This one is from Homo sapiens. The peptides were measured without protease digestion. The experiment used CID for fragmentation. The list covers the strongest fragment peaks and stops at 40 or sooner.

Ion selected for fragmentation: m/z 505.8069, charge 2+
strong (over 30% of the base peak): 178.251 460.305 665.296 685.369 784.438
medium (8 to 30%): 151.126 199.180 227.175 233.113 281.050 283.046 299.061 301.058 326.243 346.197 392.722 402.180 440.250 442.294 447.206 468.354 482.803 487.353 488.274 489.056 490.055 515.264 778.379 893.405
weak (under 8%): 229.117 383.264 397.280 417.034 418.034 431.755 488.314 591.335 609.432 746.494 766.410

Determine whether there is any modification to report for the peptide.
Yes, oxidation on M8.

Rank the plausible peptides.
1. ILVGLLHM(ox)V | 99%

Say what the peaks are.
- a2, 199.180
- b2, 227.175
- b3, 326.243
- b4, 383.264
- y7(2+), 392.722
- y3, 402.180
- y4, 515.264
- b6, 609.432
- y6, 685.369
- b7, 746.494
- y7, 784.438

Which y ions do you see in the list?
y3, y4, y6 and y7.

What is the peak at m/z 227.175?
At m/z 227.175: b2, corresponding to the first 2 residues (IL), charge 1+.

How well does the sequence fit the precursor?
That is an error of -0.2 ppm, since the calculated m/z is 505.8070.

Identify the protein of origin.
ORM1-like protein 2 (ORMDL2, Q53FV1), residues 28 to 36.